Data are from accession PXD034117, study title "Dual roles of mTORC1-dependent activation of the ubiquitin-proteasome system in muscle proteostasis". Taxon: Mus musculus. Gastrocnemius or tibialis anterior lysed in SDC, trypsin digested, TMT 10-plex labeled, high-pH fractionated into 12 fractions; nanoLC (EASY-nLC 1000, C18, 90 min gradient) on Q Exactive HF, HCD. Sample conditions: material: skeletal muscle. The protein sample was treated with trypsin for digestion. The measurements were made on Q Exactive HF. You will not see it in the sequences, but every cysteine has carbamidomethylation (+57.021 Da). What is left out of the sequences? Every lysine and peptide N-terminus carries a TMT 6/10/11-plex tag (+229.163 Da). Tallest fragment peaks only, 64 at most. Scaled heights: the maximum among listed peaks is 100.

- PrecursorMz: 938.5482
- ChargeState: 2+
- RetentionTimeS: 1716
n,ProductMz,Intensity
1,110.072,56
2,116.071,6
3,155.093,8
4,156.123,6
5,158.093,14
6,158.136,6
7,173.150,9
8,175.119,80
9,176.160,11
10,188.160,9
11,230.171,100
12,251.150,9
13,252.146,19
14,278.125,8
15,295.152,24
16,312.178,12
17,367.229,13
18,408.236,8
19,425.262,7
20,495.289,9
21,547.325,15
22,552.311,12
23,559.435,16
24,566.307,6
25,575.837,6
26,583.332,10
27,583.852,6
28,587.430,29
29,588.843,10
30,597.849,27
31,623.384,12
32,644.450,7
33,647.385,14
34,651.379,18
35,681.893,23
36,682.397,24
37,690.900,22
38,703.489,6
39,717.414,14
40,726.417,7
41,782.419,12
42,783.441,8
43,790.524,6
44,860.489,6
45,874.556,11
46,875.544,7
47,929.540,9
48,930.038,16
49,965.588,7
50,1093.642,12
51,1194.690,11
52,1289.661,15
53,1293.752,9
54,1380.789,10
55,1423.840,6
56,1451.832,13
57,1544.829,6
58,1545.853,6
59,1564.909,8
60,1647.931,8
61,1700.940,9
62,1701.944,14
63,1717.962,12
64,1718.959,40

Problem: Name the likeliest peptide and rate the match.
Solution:
#1 KGSSFQTVSALHR - 0.99

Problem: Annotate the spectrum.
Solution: y1 = 175.12, y2 = 312.18, y3 = 425.26, y5 = 583.33, y6 = 682.40, y7 = 783.44, y12 = 1289.66, b1 = 587.43, b2 = 644.45, b5 = 965.59, b6 = 1093.64, b6++ = 547.33, b7 = 1194.69, b7++ = 597.85, b8 = 1293.75, b8++ = 647.39, b9 = 1380.79, b9++ = 690.90, b10 = 1451.83, b10++ = 726.42, b11 = 1564.91, y1-NH3 = 158.09, y2-NH3 = 295.15, y3-NH3 = 408.24, y5-NH3 = 566.31, b7-H2O++ = 588.84, b9-H2O++ = 681.89, b10-H2O++ = 717.41, a1 = 559.44, a3 = 703.49, a10 = 1423.84, precursor-H2O++ = 929.54, precursor-NH3++ = 930.04, int(LH) = 251.15, immonium H = 110.07, cleaved tag = 230.17